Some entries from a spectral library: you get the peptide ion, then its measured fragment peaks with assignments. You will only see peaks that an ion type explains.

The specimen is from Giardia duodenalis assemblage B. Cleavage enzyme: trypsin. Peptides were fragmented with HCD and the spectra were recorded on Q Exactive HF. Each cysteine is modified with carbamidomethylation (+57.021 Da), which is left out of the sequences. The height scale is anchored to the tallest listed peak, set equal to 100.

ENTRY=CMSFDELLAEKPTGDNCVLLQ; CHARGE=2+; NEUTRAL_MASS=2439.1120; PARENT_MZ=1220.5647
#ProductMz,int,annotation
260.1604,100,y2
264.0833,35,a2
292.0788,38,b2
358.1612,15,int DEL
361.1014,21,b3-H2O
373.1907,14,int CVL
373.2454,27,y3
374.1491,13,int NCV
379.1105,43,b3
485.1972,15,int PTGDN
508.1673,14,b4-H2O
641.2015,27,b5
687.3389,16,y12(2+)
752.2484,20,b6-H2O
770.2516,14,b6
839.3729,11,b15-NH3(2+)
855.3404,21,a7
865.3281,22,b7-H2O
883.3281,40,b7
978.4200,12,b8-H2O
984.9108,29,b17(2+)
996.4237,35,b8
1049.4460,12,b9-H2O
1067.4536,18,b9
1116.5389,34,y10
1196.5038,16,b10
1227.5841,15,y11-NH3
1244.6284,27,y11
1373.6620,18,y12
1444.7062,52,y13
1557.8131,24,y14
1694.7294,14,b15
Confidence: 0.99

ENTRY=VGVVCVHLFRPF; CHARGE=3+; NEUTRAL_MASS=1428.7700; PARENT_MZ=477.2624
#ProductMz,int,annotation
110.0716,54,imm. H
120.0810,53,imm. F
129.1024,66,a2
133.0431,18,imm. C(cam)
157.0970,54,b2
171.1494,17,int VV-CO
199.1433,10,int VV
232.1101,21,int VC-CO
237.1351,9,int VH
256.1656,28,b3
260.1059,32,int VC
263.1383,34,y2
359.1737,14,int VVC
408.7286,42,y6(2+)
416.1956,16,int GVVC
419.2392,16,y3
458.2643,10,y7(2+)
538.2789,53,y8(2+)
566.3093,61,y4
587.8135,58,y9(2+)
637.3473,13,y10(2+)
665.8577,57,y11(2+)
679.3984,62,y5
816.4512,100,y6
915.5194,43,y7
1075.5483,47,y8
Confidence: 0.99